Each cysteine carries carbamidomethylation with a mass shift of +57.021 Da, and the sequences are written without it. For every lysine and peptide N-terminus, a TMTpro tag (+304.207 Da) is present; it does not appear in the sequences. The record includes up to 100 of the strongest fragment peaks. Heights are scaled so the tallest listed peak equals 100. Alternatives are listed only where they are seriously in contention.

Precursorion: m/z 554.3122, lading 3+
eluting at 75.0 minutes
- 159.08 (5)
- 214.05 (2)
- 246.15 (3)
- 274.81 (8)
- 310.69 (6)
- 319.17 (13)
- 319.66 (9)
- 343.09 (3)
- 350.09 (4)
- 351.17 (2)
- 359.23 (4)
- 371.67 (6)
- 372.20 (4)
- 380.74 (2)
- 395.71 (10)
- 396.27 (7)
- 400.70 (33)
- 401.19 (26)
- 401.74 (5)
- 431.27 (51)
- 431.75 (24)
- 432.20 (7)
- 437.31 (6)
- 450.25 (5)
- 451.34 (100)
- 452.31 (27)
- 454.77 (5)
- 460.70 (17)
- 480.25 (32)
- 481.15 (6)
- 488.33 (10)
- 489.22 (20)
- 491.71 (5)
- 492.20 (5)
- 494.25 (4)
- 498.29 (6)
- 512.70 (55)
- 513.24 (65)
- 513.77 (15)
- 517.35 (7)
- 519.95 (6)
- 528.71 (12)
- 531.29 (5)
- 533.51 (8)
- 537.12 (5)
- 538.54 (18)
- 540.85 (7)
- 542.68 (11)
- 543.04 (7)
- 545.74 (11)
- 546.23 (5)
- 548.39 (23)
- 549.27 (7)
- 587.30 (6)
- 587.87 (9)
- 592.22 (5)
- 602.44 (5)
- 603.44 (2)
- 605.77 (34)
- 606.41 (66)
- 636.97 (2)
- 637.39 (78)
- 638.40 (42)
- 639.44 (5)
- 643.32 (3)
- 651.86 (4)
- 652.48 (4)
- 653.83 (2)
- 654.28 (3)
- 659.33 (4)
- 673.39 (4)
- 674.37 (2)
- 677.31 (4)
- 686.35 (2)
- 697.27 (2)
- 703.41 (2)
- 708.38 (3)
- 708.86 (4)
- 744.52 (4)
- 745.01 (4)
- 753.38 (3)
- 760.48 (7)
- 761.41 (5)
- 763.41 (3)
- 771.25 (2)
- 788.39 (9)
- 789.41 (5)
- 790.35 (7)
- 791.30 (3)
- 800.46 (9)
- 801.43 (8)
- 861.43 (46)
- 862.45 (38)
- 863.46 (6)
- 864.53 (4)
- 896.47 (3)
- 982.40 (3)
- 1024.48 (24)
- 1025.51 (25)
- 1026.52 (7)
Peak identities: 451.34 = y1 +K, 637.39 = y2 +W, 319.17 = y2^2, 800.46 = y3 +Y, 400.70 = y3^2, 677.31 = b4, 790.35 = b5 +L, 395.71 = b5^2, 861.43 = b6 +A, 431.27 = b6^2, 1024.48 = b7 +Y, 513.24 = b7^2, 605.77 = b8^2 +W, 548.39 = precursor-H2O^3, 159.08 = Imm-W, 452.31 = y1 iso1, 638.40 = y2 iso1, 791.30 = b5 iso1
Match: GAEDLAYWK
Conf.: 95%
Modified residues: only the fixed ones
Theoretical neutral mass: 1659.9118 Da
Bond coverage: 5 of 8
Protein: Carrier domain-containing protein (KY5_2298c, A0A291Q723)
Observed mass: 1659.915 Da
Order taken from the database: G1-D4

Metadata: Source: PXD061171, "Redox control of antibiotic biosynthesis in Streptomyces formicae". The sample comes from Streptomyces formicae. The sample: material: whole-cell biomass; medium: SFM agar; time: 5 days growth. The sample was digested using trypsin. The instrument was Orbitrap Eclipse, and the fragmentation method was CID. The fragment scans are low resolution (about ±0.5 m/z).